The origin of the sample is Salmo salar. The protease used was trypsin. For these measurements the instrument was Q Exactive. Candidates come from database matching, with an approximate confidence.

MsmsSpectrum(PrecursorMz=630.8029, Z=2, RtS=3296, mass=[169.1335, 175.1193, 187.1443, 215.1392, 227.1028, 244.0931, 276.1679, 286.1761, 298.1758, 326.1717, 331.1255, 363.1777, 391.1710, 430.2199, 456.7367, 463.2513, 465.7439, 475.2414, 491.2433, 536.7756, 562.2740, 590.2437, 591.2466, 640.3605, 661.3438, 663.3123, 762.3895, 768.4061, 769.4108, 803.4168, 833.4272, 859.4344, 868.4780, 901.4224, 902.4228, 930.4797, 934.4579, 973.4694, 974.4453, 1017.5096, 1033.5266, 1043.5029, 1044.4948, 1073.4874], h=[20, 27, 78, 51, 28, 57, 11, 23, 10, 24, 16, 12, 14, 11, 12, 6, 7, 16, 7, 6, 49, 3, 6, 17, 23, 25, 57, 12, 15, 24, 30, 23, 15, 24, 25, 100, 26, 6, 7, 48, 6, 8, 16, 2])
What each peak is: {"175.1193": "y1", "475.2414": "y4", "562.2740": "y5", "661.3438": "y6", "762.3895": "y7", "833.4272": "y8", "930.4797": "y9", "465.7439": "y9^2+", "1017.5096": "y10", "244.0931": "b2", "331.1255": "b3", "456.7367": "y9-H2O^2+"}
Peptide call: DQSPATVSGWGR
Confidence in the match: very strong
Formula: C53H81N17O19
Share of listed intensity explained: 44%
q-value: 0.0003
Protein: Coagulation factor IX (f9a, A0A1S3STQ4)
Species: Salmo salar
Order not shown by the fragments: D1-Q2, G9-G11